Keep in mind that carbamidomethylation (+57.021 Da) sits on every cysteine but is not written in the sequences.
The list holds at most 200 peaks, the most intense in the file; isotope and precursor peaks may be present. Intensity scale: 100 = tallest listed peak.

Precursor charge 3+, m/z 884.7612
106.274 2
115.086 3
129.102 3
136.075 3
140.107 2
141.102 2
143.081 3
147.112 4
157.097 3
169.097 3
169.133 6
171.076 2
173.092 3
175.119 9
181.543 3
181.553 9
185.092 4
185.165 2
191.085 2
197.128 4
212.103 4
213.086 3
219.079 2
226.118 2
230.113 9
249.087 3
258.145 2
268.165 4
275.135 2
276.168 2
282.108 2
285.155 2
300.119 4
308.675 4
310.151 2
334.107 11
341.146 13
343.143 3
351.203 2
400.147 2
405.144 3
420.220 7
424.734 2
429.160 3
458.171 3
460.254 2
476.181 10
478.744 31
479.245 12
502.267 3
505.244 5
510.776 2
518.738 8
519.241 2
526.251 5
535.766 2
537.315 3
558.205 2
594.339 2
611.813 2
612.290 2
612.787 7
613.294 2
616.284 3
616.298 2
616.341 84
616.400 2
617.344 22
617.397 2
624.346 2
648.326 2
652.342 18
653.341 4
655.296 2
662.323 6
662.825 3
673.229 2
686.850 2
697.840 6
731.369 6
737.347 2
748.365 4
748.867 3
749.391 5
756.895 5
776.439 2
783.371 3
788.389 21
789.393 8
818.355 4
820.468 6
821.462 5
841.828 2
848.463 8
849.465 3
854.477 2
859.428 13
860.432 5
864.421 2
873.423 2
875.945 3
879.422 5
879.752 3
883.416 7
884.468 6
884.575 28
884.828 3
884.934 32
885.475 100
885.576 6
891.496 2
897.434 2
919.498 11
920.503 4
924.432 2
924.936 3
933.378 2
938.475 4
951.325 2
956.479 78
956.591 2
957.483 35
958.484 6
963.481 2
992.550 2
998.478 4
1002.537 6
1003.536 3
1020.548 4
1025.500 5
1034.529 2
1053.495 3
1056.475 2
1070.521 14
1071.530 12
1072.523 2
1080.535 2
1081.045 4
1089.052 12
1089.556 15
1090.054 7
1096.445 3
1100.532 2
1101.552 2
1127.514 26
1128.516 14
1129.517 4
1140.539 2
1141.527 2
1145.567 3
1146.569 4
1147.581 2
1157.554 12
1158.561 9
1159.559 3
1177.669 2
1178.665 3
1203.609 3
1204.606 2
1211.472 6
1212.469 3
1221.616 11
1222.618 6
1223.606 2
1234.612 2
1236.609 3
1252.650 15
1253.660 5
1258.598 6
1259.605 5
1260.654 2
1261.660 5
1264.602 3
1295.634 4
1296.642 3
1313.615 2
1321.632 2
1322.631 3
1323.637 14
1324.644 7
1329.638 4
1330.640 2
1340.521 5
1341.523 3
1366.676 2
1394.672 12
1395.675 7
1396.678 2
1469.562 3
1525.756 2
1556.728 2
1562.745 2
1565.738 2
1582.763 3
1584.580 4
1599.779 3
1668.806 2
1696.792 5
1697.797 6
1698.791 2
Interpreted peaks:
y1+ +R	175.119
y2+ +T	276.168
y4+ +GS	420.220
y6+ +PV	616.341
y6++	308.675
y7+ +D	731.369
y8+ +G	788.389
y9+ +A	859.428
y10+ +P	956.479
y10++	478.744
y11+ +N	1070.521
y11++	535.766
y12+ +S	1157.554
y13+ +T	1258.598
y14+ +A	1329.638
y16+ +PV	1525.756
y22++	1089.052
y23++ +D	1146.569
b2+ +AA	143.081
b3+ +S	230.113
b5+ +MD	476.181
b10+	998.478
b11+ +E	1127.514
b12++ +P	612.787
b13+ +V	1323.637
b13++	662.323
b14+ +A	1394.672
b14++	697.840
b15++ +T	748.365
b16+ +S	1582.763
b17+ +N	1696.792
y5-NH3+	502.267
y10-H2O+	938.475
y11-NH3+	1053.495
y22-NH3++	1080.535
b3-H2O+	212.103
b4-H2O+	343.143
b5-H2O+	458.171
b9-H2O+	879.422
b16-NH3+	1565.738
b16-NH3++	783.371
b19-NH3++	924.432
a2+	115.086
a13+	1295.634
a14+	1366.676
a17+	1668.806
internal VG-CO	129.102
internal PA-CO	141.102
internal VG	157.097
internal PA	169.097
internal PV-CO	169.133
internal AT	173.092
internal DP-CO	185.092
internal SM-CO	191.085
internal PV	197.128
internal DP	213.086
internal SM	219.079
internal PAG	226.118
internal PVA	268.165
internal SMD	334.107
internal PAGD	341.146
internal ASMD	405.144
internal PPRATE	652.342
y10++ 13C	479.245
b12++ 13C	613.294
y6+ 13C	617.344
internal PPRATE 13C	653.341
b13++ 13C	662.825
b15++ 13C	748.867
y8+ 13C	789.393
y9+ 13C	860.432
b19-NH3++ 13C	924.936
y10+ 13C	957.483
y10+ 13C2	958.484
y11+ 13C	1071.530
y22-NH3++ 13C	1081.045
y22++ 13C	1089.556
y22++ 13C2	1090.054
b11+ 13C	1128.516
b11+ 13C2	1129.517
y12+ 13C	1158.561
y12+ 13C2	1159.559
y13+ 13C	1259.605
a13+ 13C	1296.642
b13+ 13C	1324.644
y14+ 13C	1330.640
b14+ 13C	1395.675
b14+ 13C2	1396.678
b17+ 13C	1697.797
b17+ 13C2	1698.791
Candidates, best first:
1. AASMDPPRATEPVATSNPAGDPVGSTR (confidence 99%)
Modified residues: none
Precursor error: +0.3 ppm
Share of listed intensity explained: 59%
Measured neutral mass: 2651.262 Da
Residues the ladder does not order: P6-T10, P22-V23, G24-S25

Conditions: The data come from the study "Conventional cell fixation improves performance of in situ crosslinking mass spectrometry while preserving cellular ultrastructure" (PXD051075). Organisms in this study: Escherichia coli and Homo sapiens. Recorded for this sample: strain: A549; material: cells; treatment: 4% formaldehyde fixation; dose: 1 mM labeling reagent; time: 30 min labeling; medium: Ham's F-12K with 10% FBS. Protease used: trypsin. How were the spectra acquired? On Orbitrap Eclipse, using HCD.